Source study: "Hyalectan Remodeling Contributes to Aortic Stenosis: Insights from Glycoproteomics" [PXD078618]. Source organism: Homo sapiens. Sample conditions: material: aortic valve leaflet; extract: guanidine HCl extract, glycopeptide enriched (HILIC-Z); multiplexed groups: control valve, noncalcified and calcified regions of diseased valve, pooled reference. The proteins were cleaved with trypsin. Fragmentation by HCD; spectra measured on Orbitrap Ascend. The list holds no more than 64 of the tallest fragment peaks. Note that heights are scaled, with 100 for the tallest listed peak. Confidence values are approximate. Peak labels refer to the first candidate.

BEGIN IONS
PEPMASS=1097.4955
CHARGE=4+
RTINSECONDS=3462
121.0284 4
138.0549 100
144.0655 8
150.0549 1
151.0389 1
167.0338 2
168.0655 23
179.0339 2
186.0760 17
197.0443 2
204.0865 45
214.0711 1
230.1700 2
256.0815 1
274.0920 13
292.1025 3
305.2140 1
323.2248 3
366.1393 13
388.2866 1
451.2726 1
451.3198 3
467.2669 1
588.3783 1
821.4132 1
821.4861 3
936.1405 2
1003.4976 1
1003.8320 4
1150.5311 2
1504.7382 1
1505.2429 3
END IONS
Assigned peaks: none made
Proposed sequence: unidentified
Measured neutral mass: 4385.953 Da